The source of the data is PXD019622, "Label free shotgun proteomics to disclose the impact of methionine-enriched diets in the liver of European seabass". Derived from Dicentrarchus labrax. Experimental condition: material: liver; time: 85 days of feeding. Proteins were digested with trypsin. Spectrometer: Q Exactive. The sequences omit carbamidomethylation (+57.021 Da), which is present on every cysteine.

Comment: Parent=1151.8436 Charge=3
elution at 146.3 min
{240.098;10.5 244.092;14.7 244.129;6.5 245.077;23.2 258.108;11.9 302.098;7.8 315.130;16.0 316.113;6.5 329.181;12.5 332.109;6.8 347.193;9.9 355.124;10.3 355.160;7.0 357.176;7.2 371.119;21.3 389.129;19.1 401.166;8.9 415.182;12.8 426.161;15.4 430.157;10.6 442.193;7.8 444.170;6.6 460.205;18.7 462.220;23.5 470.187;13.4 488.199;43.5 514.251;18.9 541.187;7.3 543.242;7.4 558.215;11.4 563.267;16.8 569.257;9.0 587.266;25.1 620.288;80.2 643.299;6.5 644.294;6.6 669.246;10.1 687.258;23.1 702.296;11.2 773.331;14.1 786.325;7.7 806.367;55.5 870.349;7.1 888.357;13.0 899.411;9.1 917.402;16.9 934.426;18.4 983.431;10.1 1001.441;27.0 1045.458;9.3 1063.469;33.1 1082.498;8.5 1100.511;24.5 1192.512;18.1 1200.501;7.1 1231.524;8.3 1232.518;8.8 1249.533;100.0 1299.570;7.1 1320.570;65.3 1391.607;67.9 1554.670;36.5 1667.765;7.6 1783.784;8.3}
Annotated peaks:
* 347.193 = y3 +EAK
* 462.220 = y4 +D
* 563.267 = y5 +T
* 620.288 = y6 +G
* 806.367 = y7 +W
* 934.426 = y8 +Q
* 1063.469 = y9 +E
* 1192.512 = y10 +E
* 1249.533 = y11 +G
* 1320.570 = y12 +A
* 1391.607 = y13 +A
* 1554.670 = y14 +Y
* 1667.765 = y15 +L
* 245.077 = b2 +DE
* 332.109 = b3 +S
* 389.129 = b4 +G
* 488.199 = b5 +V
* 587.266 = b6 +V
* 702.296 = b7 +D
* 773.331 = b8 +A
* 888.357 = b9 +D
* 1001.441 = b10 +L
* 1100.511 = b11 +V
* 329.181 = y3-18
* 917.402 = y8-17
* 1045.458 = y9-18
* 1231.524 = y11-18
* 371.119 = b4-18
* 470.187 = b5-18
* 569.257 = b6-18
* 870.349 = b9-18
* 983.431 = b10-18
* 1082.498 = b11-18
* 460.205 = a5
* 240.098 = internal-EQ-18
* 244.092 = internal-QD
* 244.129 = internal-SGV
* 258.108 = internal-EQ
* 302.098 = internal-DAD
* 315.130 = internal-QDA
* 316.113 = internal-GEE
* 357.176 = internal-VEQ
* 401.166 = internal-VDAD
* 415.182 = internal-DADL
* 430.157 = internal-DAQD
* 444.170 = internal-EQDA
* 1232.518 = y11-18 13C
Hits:
1) DESGVVDADLVEQDAQDLYAAGEEQWGTDEAK (high)
Modified residues: none; Elemental formula: C145H217N37O61; Calculated mass: 3452.5016 Da; Intensity explained: 85%; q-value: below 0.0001; Measured neutral mass: 3452.509 Da; Order not fixed by the main ion series: D1-E2, E12-D17, E30-K32